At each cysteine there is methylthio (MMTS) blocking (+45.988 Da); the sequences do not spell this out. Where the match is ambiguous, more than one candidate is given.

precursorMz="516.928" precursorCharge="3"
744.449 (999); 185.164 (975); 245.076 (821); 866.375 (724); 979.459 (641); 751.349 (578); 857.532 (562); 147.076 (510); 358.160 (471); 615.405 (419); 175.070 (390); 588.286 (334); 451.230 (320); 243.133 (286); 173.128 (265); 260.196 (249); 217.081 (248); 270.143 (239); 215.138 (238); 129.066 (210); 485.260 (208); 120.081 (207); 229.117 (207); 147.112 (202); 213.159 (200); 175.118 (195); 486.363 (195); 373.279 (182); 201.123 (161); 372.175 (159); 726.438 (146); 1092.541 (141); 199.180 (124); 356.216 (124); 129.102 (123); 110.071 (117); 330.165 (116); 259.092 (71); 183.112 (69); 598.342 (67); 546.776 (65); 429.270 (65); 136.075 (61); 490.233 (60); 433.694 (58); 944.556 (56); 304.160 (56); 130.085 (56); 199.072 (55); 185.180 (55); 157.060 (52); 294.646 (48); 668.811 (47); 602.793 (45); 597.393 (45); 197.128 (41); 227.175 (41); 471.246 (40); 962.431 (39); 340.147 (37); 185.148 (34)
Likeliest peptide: VLDELLDYHFER
Conf.: firm
Monoisotopic mass: 1547.7620 Da | Intensity explained: 41% | Cleavages seen: 9 of 11 | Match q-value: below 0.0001 | Taxon: Saccharomyces cerevisiae | Order taken from the database: V1-L2, D3-E4
Identified fragments:
- y1, 175.118
- y2, 304.160
- y3, 451.230
- y4, 588.286
- y4++, 294.646
- y5, 751.349
- y6, 866.375
- y6++, 433.694
- y7, 979.459
- y7++, 490.233
- y8, 1092.541
- y8++, 546.776
- y10++, 668.811
- b2, 213.159
- y7-NH3, 962.431
- a2, 185.164
- int. LDE-H2O, 340.147
- int. ELL, 356.216
- int. LDE, 358.160
- int. LDEL, 471.246
- imm(H), 110.071
- imm(F), 120.081
- imm(Y), 136.075

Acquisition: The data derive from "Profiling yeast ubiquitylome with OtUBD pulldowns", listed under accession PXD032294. Source species: Saccharomyces cerevisiae. Sample details: material: whole cell lysate, affinity pulldown eluate; medium: YPD; time: mid-exponential phase. enzyme=trypsin. Spectra from Q Exactive.